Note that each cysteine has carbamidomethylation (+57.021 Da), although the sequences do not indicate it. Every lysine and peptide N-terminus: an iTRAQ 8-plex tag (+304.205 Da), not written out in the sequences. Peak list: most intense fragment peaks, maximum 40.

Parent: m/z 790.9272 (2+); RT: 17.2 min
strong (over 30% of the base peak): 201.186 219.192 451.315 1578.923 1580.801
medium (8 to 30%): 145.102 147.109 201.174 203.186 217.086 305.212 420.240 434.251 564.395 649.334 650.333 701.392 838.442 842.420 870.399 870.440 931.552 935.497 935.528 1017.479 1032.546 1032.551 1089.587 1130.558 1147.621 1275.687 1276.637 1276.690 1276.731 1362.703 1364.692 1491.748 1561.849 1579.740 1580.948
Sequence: ETDGYFIK
Confidence: 0.98
Modified residues: only the fixed ones
Formula: C59[13C]14H113N15[15N]2O21
Theoretical neutral mass: 1579.8707 Da
Precursor error: -19.5 ppm
Explained intensity: 25%
Backbone bonds with an ion: 5 of 7
Measured neutral mass: 1579.840 Da
Fragment matches: 451.315 = y1 +K | 564.395 = y2 +I | 931.552 = y5 +GYF | 1147.621 = y7 +TD | 434.251 = b1 +E | 650.333 = b3 +TD | 870.399 = b5 +GY | 1017.479 = b6 +F | 1130.558 = b7 +I | 305.212 = cleaved tag

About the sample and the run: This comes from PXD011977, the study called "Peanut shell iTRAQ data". In terms of species, the sample is from Arachis hypogaea. Experimental condition: run type: fraction series; material: shell; extract: high-pH reversed-phase peptide fraction; itraq channels: mixed treatment conditions. Enzymatic digestion was performed using trypsin. What were the spectra measured on? TripleTOF 5600.